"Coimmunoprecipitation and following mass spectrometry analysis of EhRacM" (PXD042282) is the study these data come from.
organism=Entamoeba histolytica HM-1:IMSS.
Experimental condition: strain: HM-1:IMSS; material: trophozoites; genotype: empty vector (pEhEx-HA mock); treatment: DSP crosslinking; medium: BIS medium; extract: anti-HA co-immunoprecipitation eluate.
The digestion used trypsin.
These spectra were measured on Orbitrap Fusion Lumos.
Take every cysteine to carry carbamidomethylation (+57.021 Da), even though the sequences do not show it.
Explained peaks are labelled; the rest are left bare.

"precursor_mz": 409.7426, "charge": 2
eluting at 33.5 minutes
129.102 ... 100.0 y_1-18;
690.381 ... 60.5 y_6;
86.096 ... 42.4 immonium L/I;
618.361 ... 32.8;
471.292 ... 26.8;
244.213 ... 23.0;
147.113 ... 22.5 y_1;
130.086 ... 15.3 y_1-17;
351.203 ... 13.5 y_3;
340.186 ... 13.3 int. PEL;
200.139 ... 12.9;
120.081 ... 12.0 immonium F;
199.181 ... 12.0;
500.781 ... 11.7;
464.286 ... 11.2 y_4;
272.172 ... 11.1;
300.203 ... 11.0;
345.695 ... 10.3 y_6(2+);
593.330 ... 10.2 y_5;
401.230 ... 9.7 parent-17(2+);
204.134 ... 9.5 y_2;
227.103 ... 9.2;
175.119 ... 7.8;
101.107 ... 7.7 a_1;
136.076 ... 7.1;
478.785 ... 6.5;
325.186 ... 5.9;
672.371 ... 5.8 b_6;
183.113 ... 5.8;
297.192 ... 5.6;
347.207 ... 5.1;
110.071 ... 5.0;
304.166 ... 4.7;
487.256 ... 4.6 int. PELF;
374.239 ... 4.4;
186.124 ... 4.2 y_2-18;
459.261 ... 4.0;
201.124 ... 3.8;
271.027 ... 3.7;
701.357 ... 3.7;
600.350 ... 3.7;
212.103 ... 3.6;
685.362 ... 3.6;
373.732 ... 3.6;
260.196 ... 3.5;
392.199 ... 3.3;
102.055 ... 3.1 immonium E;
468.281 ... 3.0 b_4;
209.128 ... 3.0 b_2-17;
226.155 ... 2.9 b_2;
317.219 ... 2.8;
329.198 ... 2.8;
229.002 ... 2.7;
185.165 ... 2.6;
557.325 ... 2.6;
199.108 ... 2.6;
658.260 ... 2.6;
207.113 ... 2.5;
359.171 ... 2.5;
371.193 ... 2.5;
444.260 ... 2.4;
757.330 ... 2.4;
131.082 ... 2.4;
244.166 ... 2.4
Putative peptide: KPELFGK (almost certain)
Modified residues: none; Explained intensity: 57%; Cleavages seen: 6 of 6; Source protein: Acetyl-CoA synthetase, putative (EHI_178960, C4LUV9); Protein's organism: Entamoeba histolytica; Precursor neutral mass: 817.471 Da; Residues the ladder does not order: none
Likely also present: AKFPGGIK (2+), giving b_2 200.139, y_2 260.196, y_3 317.219, b_3 347.207, y_4 374.239, b_4 444.260, y_5 471.292, y_6 618.361